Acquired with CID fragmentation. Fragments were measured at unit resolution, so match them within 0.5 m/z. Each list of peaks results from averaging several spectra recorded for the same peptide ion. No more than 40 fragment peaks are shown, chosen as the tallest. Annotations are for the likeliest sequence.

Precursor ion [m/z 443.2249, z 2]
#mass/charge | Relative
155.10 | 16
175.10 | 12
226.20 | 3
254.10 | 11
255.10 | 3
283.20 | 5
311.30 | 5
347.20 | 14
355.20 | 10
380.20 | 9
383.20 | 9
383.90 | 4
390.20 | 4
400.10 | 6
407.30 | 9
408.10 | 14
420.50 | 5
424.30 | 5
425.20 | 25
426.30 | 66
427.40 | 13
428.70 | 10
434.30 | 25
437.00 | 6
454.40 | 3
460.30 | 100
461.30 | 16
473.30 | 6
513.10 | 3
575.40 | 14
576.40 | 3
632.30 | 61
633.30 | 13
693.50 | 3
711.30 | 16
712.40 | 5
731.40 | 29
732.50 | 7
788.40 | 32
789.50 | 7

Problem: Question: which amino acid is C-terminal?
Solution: R = arginine.

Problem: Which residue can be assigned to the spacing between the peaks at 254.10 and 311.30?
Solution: It works out to 57.20, which fits glycine (G) (residue mass 57.02).

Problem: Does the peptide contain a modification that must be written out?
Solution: No, none.

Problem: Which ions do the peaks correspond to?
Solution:
  175.10 y1 +R
  347.20 y3 +GD
  460.30 y4 +I
  575.40 y5 +D
  632.30 y6 +G
  731.40 y7 +V
  788.40 y8 +G
  155.10 b2 +PG
  254.10 b3 +V
  311.30 b4 +G
  426.30 b5 +D
  711.30 b8 +IGD
  226.20 a3
  283.20 a4
  434.30 prec-H2O++
  427.40 b5 isotope
  461.30 y4 isotope
  576.40 y5 isotope
  633.30 y6 isotope
  712.40 b8 isotope
  732.50 y7 isotope
  789.50 y8 isotope

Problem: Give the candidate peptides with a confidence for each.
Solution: PGVGDIGDR
Confidence: 0.99
Other contenders: none

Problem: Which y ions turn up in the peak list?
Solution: y1, y3, y4, y5, y6, y7 and y8.

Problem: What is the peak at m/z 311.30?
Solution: m/z 311.30 is labelled b4, which refers to the first 4 residues (PGVG), charge 1+.

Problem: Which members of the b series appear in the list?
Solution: b2, b3, b4, b5 and b8.